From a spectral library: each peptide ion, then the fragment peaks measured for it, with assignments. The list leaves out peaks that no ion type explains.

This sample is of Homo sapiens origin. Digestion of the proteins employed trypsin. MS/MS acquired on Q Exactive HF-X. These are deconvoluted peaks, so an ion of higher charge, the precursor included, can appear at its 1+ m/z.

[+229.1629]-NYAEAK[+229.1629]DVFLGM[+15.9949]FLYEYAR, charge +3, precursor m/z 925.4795
BEGIN PEAKS
120.081[11] <immonium F>;
136.076[14] <immonium Y>;
158.092[4] <y1-NH3>;
175.119[25] <y1>;
229.129[4] <y2-NH3>;
230.170[45] <cleaved tag>;
316.218[5] <a1>;
344.213[18] <b1>;
392.193[6] <y3-NH3>;
409.219[16] <y3>;
479.281[8] <a2>;
507.276[12] <b2>;
578.313[9] <b3>;
701.324[6] <y5>;
707.356[15] <b4>;
778.393[6] <b5>;
814.409[5] <y6>;
961.476[9] <y7>;
1044.515[7] <y8-CH4SO>;
1101.533[21] <y9-CH4SO>;
1107.655[5] <a6>;
1135.650[9] <b6>;
1214.619[15] <y10-CH4SO>;
1250.677[100] <b7>;
1321.751[9] <a8>;
1349.746[33] <b8>;
1361.687[17] <y11-CH4SO>;
1460.755[23] <y12-CH4SO>;
1468.819[20] <a9>;
1496.814[41] <b9>;
1575.784[8] <y13-CH4SO>;
1581.903[8] <a10>;
1609.900[22] <b10>;
1666.919[24] <b11>;
1749.958[24] <b12-CH4SO>;
1813.952[10] <b12>;
1897.026[17] <b13-CH4SO>;
1933.036[7] <a13>;
1961.027[7] <b13>;
2004.077[12] <y15-CH4SO>;
2010.109[12] <b14-CH4SO>;
2133.123[6] <y16-CH4SO>;
2204.158[6] <y17-CH4SO>;
2302.214[7] <b16-CH4SO>;
2367.220[10] <y18-CH4SO>;
2774.433[19] <prec>
END PEAKS
Assignment confidence: 99%

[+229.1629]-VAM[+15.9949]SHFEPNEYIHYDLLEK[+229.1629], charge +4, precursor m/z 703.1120
BEGIN PEAKS
110.071[100] <immonium H>;
120.081[15] <immonium F>;
136.076[24] <immonium Y>;
212.103[10] <internal PN>;
230.170[33] <cleaved tag>;
273.134[7] <internal HY-CO>;
301.129[8] <internal HY>;
301.243[6] <a1>;
341.145[21] <internal EPN>;
376.276[44] <y1>;
416.156[9] <internal HYD>;
504.209[17] <internal PNEY>;
505.318[38] <y2>;
547.312[7] <b3>;
570.345[12] <b4-CH4SO>;
617.293[5] <internal PNEYI>;
618.402[32] <y3>;
634.343[11] <b4>;
707.404[24] <b5-CH4SO>;
731.487[26] <y4>;
743.407[50] <a5>;
753.391[9] <b5-H2O>;
771.402[36] <b5>;
846.514[40] <y5>;
854.472[11] <b6-CH4SO>;
890.475[17] <a6>;
918.470[19] <b6>;
983.514[27] <b7-CH4SO>;
1009.577[43] <y6>;
1019.517[7] <a7>;
1047.513[47] <b7>;
1146.635[35] <y7>;
1258.608[14] <b9>;
1323.652[19] <b10-CH4SO>;
1359.654[9] <a10>;
1387.651[51] <b10>;
1486.718[14] <b11-CH4SO>;
1522.719[13] <a11>;
1532.702[5] <b11-H2O>;
1550.714[40] <b11>;
1599.799[6] <b12-CH4SO>;
1663.798[13] <b12>;
1762.921[26] <y12>;
1800.858[9] <b13>;
1873.949[5] <y13-H2O>;
2014.949[13] <b15-CH4SO>;
2078.949[22] <b15>
END PEAKS
Assignment confidence: 99%

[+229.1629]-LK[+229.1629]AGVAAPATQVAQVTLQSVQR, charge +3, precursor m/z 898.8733
BEGIN PEAKS
101.071[5] <immonium Q>;
141.102[3] <internal AP-CO>;
169.097[7] <internal AP>;
175.119[10] <y1>;
200.103[4] <internal AQ>;
200.139[2] <internal QV-CO>;
228.134[3] <internal QV>;
230.114[6] <internal TQ>;
230.170[9] <cleaved tag>;
252.134[4] <internal PAT-H2O>;
270.145[5] <internal PAT>;
286.151[3] <y2-NH3>;
299.171[3] <internal QVA>;
303.177[3] <y2>;
329.182[3] <internal TQV>;
343.254[2] <b1>;
398.203[7] <internal PATQ>;
489.278[7] <y4>;
497.272[3] <internal PATQV>;
617.337[6] <y5>;
700.513[5] <b2>;
730.420[7] <y6>;
771.551[3] <b3>;
828.571[12] <b4>;
831.469[24] <y7>;
927.640[29] <b5>;
930.537[18] <y8>;
970.683[7] <a6>;
998.678[70] <b6>;
1041.571[4] <y9-NH3>;
1041.719[11] <a7>;
1058.595[17] <y9>;
1069.715[100] <b7>;
1112.608[3] <y10-NH3>;
1129.633[42] <y10>;
1166.769[6] <b8>;
1209.811[3] <a9>;
1228.700[15] <y11>;
1237.805[31] <b9>;
1310.857[4] <a10>;
1320.842[16] <b10-H2O>;
1338.854[22] <b10>;
1339.734[3] <y12-NH3>;
1356.759[7] <y12>;
1438.916[6] <a11>;
1448.901[15] <b11-H2O>;
1457.807[6] <y13>;
1466.912[29] <b11>;
1528.842[4] <y14>;
1565.981[11] <b12>;
1625.897[10] <y15>;
1637.019[6] <b13>;
1765.074[3] <b14>
END PEAKS
Assignment confidence: 99%